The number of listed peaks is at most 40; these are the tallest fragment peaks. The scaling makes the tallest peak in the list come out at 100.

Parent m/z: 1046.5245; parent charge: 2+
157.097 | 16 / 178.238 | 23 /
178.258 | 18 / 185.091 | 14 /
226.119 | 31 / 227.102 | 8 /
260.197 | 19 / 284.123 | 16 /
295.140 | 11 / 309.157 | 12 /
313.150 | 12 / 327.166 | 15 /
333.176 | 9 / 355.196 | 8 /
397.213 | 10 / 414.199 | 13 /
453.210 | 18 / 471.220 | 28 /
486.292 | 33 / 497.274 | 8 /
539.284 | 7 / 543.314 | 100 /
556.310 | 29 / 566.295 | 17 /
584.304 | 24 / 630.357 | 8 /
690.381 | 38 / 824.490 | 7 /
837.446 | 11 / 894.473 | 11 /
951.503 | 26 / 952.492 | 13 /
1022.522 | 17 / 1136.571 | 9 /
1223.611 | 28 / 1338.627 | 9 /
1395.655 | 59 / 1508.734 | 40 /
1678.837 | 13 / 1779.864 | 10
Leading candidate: SPQTGILGDSNAGGFFGPELK
Reliability: almost certain
Also possible: -
PTMs: none
Error: +3.4 ppm
Intensity explained: 86%
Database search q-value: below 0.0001
Observed mass: 2091.034 Da
Fragment matches:
* 157.10 = a2
* 185.09 = b2
* 226.12 = internal-PQ
* 227.10 = internal-PE
* 260.20 = y2
* 284.12 = internal-GPE
* 295.14 = b3-H2O
* 309.16 = internal-PQT-H2O
* 313.15 = b3
* 327.17 = internal-PQT
* 414.20 = b4
* 453.21 = b5-H2O
* 471.22 = b5
* 486.29 = y4
* 497.27 = internal-PQTGI
* 543.31 = y5
* 556.31 = a6
* 566.30 = b6-H2O
* 584.30 = b6
* 690.38 = y6
* 837.45 = y7
* 894.47 = y8
* 951.50 = y9
* 1022.52 = y10
* 1136.57 = y11
* 1223.61 = y12
* 1338.63 = y13
* 1395.66 = y14
* 1508.73 = y15
* 1678.84 = y17

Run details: The sample analysed here came from Moorella thermoacetica ATCC 39073. Experimental condition: strain: ATCC 39073. The peptides come from proteins digested with trypsin. Measured on Orbitrap Fusion Lumos (HCD).